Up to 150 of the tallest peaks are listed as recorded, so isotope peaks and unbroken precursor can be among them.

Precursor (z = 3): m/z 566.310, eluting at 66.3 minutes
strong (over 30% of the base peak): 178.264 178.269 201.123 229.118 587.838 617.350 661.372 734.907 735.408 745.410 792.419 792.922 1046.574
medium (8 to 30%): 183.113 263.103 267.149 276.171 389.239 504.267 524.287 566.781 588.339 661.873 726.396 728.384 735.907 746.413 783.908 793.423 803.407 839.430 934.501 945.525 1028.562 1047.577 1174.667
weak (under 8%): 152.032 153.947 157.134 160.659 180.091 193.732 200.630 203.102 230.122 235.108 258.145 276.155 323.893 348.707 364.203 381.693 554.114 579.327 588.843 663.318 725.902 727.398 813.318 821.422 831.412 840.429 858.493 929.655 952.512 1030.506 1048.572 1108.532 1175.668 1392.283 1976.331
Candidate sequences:
- LDFFKTSIQIDLEK (0.99)
Modifications: none; Molecular formula: C79H125N17O24; Calculated mass: 1695.9083 Da; Bond coverage: 12 of 13; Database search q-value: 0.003; From protein: Inhibitor of nuclear factor kappa-B kinase subunit beta (IKBKB, O14920); Protein positions: 483-496; Order taken from the database: E13-K14
Peak identities: y2 +EK (276.155), y3 +L (389.239), y4 +D (504.267), y5 +I (617.350), y6 +Q (745.410), y7 +I (858.493), y8 +S (945.525), y9 +T (1046.574), y10 +K (1174.667), y10(2+) (587.838), y11(2+) +F (661.372), y12(2+) +F (734.907), y13(2+) +D (792.419), b2 +LD (229.118), b7 (839.430), b8 +I (952.512), y2-H2O (258.145), y6-NH3 (728.384), y6-H2O(2+) (364.203), y9-H2O (1028.562), y10-NH3(2+) (579.327), y12-H2O(2+) (725.902), y12-NH3(2+) (726.396), y13-NH3(2+) (783.908), b7-H2O (821.422), b8-H2O (934.501), a2 (201.123), internal-DF-CO (235.108), internal-DF (263.103), internal-FK (276.171), internal-FFKT (524.287), b2 13C (230.122), y10(2+) 13C (588.339), y10(2+) 13C2 (588.843), y11(2+) 13C (661.873), y12(2+) 13C (735.408), y12(2+) 13C2 (735.907), y6 13C (746.413), y13(2+) 13C (792.922), y13(2+) 13C2 (793.423), b7 13C (840.429), y9 13C (1047.577), y9 13C2 (1048.572), y10 13C (1175.668)

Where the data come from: Biological source: Homo sapiens. Experimental condition: material: recombinant IKKbeta with IkBalpha peptide. Proteins were digested with trypsin. The mass spectrometer used for acquisition was Orbitrap Fusion Lumos.